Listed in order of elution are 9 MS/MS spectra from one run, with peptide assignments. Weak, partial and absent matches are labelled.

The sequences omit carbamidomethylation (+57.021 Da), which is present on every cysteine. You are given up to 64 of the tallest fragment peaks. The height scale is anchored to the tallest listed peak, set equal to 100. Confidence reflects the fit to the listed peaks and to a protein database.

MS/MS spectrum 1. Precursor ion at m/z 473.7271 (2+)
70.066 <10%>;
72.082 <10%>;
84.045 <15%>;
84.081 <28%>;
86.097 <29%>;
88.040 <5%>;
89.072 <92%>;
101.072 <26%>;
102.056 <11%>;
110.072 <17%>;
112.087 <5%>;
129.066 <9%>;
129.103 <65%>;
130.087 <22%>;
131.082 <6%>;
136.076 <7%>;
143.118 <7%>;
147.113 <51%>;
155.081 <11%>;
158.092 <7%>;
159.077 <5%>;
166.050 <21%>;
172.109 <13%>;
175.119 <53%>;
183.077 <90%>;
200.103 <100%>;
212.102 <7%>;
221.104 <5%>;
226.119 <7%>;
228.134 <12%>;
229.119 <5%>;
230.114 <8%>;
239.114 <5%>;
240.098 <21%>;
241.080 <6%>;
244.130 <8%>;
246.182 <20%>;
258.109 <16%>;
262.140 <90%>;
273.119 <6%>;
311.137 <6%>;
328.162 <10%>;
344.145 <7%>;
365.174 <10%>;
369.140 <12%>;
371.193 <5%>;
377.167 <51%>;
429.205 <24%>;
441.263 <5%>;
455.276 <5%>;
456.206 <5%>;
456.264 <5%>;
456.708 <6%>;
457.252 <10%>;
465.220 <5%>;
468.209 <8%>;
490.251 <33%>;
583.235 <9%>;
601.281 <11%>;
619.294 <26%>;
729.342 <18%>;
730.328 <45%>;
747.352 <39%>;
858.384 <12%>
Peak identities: 147.113 = y1 +K | 262.140 = y2 +D | 377.167 = y3 +D | 490.251 = y4 +I | 619.294 = y5 +E | 747.352 = y6 +Q | 200.103 = b2 +AQ | 328.162 = b3 +Q | 129.103 = y1-H2O | 130.087 = y1-NH3 | 244.130 = y2-H2O | 601.281 = y5-H2O | 729.342 = y6-H2O | 730.328 = y6-NH3 | 365.174 = y6-H2O 2+ | 858.384 = y7-NH3 | 429.205 = y7-H2O 2+ | 183.077 = b2-NH3 | 311.137 = b3-NH3 | 172.109 = a2 | 465.220 = parent-NH3 2+ | 229.119 = internal-ID | 230.114 = internal-QE-CO | 240.098 = internal-QE-H2O | 258.109 = internal-QE | 344.145 = internal-IDD | 371.193 = internal-QEI | 84.045 = imm. E-H2O | 84.081 = imm. K-NH3 | 86.097 = imm. L/I | 88.040 = imm. D | 101.072 = imm. Q | 102.056 = imm. E
ID: AQQEIDDK (confidence 98%)
Modifications: none | Source protein: NAD(P)-binding domain-containing protein (Esi_0120_0054, D7FIH3) | Organism: Ectocarpus siliculosus | Measured neutral mass: 945.440 Da

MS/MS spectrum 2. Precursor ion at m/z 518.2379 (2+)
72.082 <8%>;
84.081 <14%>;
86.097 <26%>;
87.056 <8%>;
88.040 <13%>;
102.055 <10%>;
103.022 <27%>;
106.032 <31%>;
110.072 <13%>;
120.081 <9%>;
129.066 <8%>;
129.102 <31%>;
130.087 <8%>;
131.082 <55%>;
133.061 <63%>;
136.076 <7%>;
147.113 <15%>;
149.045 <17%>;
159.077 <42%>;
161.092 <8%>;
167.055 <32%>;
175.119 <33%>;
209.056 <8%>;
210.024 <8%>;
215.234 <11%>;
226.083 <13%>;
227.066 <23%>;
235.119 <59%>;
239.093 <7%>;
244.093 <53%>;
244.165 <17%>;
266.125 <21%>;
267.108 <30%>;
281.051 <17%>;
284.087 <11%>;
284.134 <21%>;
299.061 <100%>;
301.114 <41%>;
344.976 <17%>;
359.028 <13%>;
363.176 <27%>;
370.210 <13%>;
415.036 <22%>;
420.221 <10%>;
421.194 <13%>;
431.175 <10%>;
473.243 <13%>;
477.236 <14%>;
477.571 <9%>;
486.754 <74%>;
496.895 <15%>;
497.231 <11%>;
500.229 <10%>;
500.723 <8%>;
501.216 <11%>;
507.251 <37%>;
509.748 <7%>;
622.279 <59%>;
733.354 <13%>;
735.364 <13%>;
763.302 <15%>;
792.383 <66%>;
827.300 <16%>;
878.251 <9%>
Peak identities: 175.119 = y1 +R | 420.221 = y4 +GTS | 507.251 = y5 +S | 622.279 = y6 +D | 735.364 = y7 +I | 792.383 = y8 +G | 244.093 = b2 +DQ | 301.114 = b3 +G | 226.083 = b2-H2O | 227.066 = b2-NH3 | 284.087 = b3-NH3 | 88.040 = a1 | 86.097 = imm. L/I
ID: DQGIDSGTSR (confidence 95%)
Modifications: none | Source protein: Uncharacterized protein (Esi_0079_0022, D7G6Q8) | Organism: Ectocarpus siliculosus | Measured neutral mass: 1034.461 Da

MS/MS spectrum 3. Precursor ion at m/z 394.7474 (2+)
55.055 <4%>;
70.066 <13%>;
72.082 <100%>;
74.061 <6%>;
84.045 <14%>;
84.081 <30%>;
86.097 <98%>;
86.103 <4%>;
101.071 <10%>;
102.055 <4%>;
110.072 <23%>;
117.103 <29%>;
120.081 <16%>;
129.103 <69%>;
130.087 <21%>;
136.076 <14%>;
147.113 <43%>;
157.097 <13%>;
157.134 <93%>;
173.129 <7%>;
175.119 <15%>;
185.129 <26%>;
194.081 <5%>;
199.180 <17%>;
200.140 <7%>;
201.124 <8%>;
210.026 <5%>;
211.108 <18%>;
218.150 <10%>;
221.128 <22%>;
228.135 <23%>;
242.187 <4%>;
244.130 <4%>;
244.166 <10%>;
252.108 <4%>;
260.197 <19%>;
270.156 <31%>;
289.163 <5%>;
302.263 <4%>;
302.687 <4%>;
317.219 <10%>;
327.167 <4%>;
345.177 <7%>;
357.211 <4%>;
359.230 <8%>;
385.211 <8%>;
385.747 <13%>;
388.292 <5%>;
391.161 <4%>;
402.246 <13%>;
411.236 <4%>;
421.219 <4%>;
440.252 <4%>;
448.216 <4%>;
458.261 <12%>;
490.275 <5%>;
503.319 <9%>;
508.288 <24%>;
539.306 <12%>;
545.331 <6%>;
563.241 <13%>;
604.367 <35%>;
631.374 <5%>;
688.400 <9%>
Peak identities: 147.113 = y1 +K | 260.197 = y2 +I | 388.292 = y3 +K | 503.319 = y4 +D | 604.367 = y5 +T | 302.687 = y5 2+ | 359.230 = y6 2+ +L | 185.129 = b2 +AL | 129.103 = y1-H2O | 130.087 = y1-NH3 | 242.187 = y2-H2O | 157.134 = a2 | 385.747 = parent-H2O 2+ | 327.167 = internal-TDK-H2O | 345.177 = internal-TDK | 357.211 = internal-DKI | 458.261 = internal-LTDK | 74.061 = imm. T | 84.081 = imm. K-NH3 | 86.097 = imm. L/I
ID: ALTDKIK (confidence 95%)
Modifications: none | Measured neutral mass: 787.480 Da
Probable second peptide in the scan: VGSGVAAVK, charge 2, m/z 394.24; its peaks: 157.097 = b2 | 244.130 = b3 | 317.219 = y3 | 631.374 = y7 | 688.400 = y8

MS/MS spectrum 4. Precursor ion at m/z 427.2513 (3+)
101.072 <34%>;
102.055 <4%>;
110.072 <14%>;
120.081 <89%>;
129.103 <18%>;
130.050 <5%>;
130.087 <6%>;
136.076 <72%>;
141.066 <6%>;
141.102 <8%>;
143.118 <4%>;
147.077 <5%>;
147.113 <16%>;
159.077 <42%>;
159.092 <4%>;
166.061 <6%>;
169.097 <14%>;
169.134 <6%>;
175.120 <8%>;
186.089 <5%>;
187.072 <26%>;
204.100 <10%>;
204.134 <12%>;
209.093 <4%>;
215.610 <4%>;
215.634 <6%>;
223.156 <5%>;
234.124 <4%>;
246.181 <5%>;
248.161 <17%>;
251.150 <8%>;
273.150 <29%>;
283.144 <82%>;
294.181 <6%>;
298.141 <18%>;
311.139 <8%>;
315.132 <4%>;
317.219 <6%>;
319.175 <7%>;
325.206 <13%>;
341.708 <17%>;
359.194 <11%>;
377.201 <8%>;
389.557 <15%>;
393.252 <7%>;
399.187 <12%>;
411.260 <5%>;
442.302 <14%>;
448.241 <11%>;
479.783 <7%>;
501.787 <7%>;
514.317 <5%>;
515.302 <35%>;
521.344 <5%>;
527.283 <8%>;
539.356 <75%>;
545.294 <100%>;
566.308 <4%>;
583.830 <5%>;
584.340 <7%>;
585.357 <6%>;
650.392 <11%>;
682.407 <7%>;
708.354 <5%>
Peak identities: nothing assigned
ID: unknown
Measured neutral mass: 1278.732 Da

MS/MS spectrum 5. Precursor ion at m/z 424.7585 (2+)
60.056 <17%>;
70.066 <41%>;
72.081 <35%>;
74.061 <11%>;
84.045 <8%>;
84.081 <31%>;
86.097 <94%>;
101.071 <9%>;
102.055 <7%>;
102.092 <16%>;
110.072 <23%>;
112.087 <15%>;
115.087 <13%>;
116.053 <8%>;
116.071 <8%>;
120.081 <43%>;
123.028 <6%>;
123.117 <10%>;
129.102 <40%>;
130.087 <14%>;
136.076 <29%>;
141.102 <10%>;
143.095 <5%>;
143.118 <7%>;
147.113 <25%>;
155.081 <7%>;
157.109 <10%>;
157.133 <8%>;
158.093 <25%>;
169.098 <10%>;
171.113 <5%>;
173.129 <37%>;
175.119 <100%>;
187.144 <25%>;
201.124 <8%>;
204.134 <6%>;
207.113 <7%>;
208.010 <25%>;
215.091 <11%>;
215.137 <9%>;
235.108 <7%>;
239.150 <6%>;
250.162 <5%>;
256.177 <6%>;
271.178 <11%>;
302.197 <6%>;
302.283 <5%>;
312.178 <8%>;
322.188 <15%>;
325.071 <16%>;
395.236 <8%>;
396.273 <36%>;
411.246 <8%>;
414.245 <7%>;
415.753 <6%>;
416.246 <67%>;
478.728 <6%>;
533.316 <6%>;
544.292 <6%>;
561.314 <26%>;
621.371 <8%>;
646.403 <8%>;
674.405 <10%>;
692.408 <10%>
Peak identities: 175.119 = y1 +R | 621.371 = y5 | 692.408 = y6 +A | 414.245 = b4 | 561.314 = b5 +F | 157.109 = y1-H2O | 158.093 = y1-NH3 | 271.178 = y2-NH3 | 544.292 = b5-NH3 | 533.316 = a5 | 415.753 = parent-H2O 2+ | 416.246 = parent-NH3 2+ | 143.118 = internal-AV-CO | 171.113 = internal-AV | 207.113 = internal-SF-CO | 235.108 = internal-SF | 72.081 = imm. V | 86.097 = imm. L/I | 112.087 = imm. R-NH3 | 120.081 = imm. F
ID: RAVSFLR (confidence 85%)
Modifications: none | Source protein: Peroxisomal membrane protein PEX14 (Esi_0023_0117, D8LIY3) | Organism: Ectocarpus siliculosus | Measured neutral mass: 847.502 Da

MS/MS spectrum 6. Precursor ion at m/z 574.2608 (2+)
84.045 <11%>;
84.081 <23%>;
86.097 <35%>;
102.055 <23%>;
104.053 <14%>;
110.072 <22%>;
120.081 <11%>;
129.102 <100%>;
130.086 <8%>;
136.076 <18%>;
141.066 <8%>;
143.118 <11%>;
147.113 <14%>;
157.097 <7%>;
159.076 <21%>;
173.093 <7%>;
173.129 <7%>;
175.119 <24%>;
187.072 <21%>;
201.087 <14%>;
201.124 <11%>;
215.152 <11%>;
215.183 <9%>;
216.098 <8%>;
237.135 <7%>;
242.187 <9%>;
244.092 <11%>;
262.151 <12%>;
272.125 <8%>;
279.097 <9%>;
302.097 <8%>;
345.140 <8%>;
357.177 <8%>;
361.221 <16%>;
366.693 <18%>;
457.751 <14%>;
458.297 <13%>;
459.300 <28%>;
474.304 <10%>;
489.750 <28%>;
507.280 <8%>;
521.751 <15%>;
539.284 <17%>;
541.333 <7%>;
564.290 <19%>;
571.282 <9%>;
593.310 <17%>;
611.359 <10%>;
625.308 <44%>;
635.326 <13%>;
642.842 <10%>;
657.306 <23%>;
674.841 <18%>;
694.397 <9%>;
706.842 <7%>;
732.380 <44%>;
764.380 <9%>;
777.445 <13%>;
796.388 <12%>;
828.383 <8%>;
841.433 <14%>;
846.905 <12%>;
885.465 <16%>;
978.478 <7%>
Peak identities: 175.119 = y1 +R | 564.290 = y5 | 635.326 = y6 +A | 732.380 = y7 +P | 366.693 = y7 2+ | 187.072 = b2 +GE | 302.097 = b3 +D | 159.076 = a2 | 84.045 = imm. E-H2O | 102.055 = imm. E | 120.081 = imm. F
ID: GEDNPAGNAFR (confidence 95%)
Modifications: none | Measured neutral mass: 1146.507 Da
Probable second peptide in the scan: LKEAVTGGEVGDVHM[+15.9949]M[+15.9949]HIVSR, charge 4, m/z 575.04; its peaks: 242.187 = b2 | 262.151 = y2 | 361.221 = y3 | 474.304 = y4 | 541.333 = b5 | 611.359 = y5 | 885.465 = b9

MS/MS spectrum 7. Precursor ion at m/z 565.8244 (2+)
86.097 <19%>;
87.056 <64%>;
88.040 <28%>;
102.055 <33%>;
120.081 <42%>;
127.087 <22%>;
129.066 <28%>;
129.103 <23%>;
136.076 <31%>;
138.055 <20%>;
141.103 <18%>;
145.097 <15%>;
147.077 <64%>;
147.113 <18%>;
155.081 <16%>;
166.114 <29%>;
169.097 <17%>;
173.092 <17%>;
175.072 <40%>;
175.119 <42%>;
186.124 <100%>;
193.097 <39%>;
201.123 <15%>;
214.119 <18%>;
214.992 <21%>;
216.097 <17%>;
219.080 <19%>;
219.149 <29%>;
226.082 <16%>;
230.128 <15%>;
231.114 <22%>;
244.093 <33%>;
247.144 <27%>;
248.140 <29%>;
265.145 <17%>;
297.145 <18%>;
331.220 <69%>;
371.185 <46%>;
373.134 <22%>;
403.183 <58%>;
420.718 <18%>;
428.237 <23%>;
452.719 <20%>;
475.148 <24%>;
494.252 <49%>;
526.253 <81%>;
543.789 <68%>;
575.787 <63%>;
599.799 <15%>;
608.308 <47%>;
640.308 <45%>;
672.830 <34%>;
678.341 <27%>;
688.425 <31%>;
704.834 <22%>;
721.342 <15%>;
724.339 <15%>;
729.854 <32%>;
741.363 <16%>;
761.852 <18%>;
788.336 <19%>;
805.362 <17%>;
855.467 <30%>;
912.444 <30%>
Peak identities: 147.113 = y1 +K | 688.425 = y6 | 173.092 = b2 +AT | 129.103 = y1-H2O | 155.081 = b2-H2O | 145.097 = a2 | 86.097 = imm. L/I | 87.056 = imm. N | 102.055 = imm. E
ID: ATNGVVIVTEK (confidence 45%)
Measured neutral mass: 1129.634 Da

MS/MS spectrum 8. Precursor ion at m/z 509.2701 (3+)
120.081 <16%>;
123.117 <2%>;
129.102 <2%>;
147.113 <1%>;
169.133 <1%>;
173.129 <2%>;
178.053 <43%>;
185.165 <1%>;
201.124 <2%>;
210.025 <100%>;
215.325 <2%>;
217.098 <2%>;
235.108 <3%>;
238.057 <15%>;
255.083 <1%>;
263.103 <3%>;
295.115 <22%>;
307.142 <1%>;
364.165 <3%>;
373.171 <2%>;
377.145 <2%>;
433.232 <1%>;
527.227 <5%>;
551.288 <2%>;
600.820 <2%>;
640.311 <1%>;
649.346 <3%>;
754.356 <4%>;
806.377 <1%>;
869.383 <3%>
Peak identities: 551.288 = y9 2+ | 600.820 = y10 2+ +V | 649.346 = y11 2+ +P | 433.232 = y11 3+ | 201.124 = a2
ID: IDPVVGRENEIER (confidence 80%)
Measured neutral mass: 1524.788 Da

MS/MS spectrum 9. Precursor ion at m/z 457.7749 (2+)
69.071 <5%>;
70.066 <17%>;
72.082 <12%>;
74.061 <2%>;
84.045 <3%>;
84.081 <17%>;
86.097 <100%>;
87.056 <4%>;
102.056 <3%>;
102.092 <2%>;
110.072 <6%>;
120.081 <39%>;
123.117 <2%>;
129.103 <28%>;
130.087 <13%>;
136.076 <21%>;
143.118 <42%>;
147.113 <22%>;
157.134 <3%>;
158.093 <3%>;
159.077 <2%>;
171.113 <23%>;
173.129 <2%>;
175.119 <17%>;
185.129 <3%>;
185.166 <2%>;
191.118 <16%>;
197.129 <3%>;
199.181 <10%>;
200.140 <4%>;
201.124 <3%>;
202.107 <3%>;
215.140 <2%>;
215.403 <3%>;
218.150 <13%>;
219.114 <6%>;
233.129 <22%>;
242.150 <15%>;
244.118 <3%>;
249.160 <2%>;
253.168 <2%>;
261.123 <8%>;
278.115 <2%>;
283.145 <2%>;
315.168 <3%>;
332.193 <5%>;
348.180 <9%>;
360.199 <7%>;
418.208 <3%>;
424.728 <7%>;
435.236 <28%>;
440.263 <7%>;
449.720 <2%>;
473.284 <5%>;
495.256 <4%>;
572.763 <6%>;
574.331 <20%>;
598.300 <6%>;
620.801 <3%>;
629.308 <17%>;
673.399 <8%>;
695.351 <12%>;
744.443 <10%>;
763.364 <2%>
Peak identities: 175.119 = y1 +R | 360.199 = y3 +GQ | 473.284 = y4 +L | 574.331 = y5 +T | 673.399 = y6 +V | 744.443 = y7 +A | 171.113 = b2 +GI | 242.150 = b3 +A | 158.093 = y1-NH3 | 143.118 = a2 | 72.082 = imm. V | 74.061 = imm. T | 84.045 = imm. Q-NH3 | 86.097 = imm. L/I
ID: GIAVTLGQR (confidence 95%)
Modifications: none | Measured neutral mass: 913.535 Da

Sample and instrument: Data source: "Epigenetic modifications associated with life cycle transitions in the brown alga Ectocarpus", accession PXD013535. The sample was obtained from Ectocarpus siliculosus. Sample conditions: strain: Ec32; material: histones from isolated nuclei; extract: acid-extracted histones, SDS-PAGE gel band, protease digest. Proteins were digested with trypsin. Fragmentation: HCD; instrument: Q Exactive HF-X.